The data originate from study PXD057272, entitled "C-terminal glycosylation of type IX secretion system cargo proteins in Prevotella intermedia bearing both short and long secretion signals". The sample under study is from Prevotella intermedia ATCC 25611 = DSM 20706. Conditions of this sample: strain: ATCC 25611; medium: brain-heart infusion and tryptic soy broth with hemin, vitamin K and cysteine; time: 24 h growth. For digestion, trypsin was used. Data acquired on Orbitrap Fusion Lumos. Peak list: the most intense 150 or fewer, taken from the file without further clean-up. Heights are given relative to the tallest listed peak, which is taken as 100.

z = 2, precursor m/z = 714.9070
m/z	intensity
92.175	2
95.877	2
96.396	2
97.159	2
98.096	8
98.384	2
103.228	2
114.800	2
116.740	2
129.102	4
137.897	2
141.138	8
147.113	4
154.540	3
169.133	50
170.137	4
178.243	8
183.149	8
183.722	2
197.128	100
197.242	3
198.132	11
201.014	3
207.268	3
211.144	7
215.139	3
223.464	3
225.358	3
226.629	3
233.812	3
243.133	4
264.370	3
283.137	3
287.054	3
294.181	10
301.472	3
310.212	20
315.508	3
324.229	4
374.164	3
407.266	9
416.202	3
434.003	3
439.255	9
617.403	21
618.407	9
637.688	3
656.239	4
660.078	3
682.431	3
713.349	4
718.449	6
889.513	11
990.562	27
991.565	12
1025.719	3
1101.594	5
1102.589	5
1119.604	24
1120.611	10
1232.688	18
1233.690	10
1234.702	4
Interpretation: [Delta:H(2)C(2)]-VAIETGNTPLLFK (prob. 0.85); else something unlisted (prob. 0.15)
PTMs: an acetaldehyde adduct on the N-terminus
Theoretical neutral mass: 1427.8024 Da
Share of listed intensity explained: 81%
Bonds covered: 9 of 12
Measured neutral mass: 1427.799 Da
Order not shown by the fragments: V1-A2, G6-N7, P9-L10
Annotated peaks:
mz,ion
147.113,y1
294.181,y2
407.266,y3
617.403,y5
718.449,y6
889.513,y8
990.562,y9
1119.604,y10
1232.688,y11
197.128,b2
310.212,b3
439.255,b4
129.102,y1-18
1101.594,y10-18
98.096,a1
169.133,a2
183.149,internal PL-28
211.144,internal PL
215.139,internal IE-28
243.133,internal IE
324.229,internal PLL
374.164,internal TGNT
170.137,a2 iso1
198.132,b2 iso1
618.407,y5 iso1
991.565,y9 iso1
1102.589,y10-18 iso1
1120.611,y10 iso1
1233.690,y11 iso1
1234.702,y11 iso2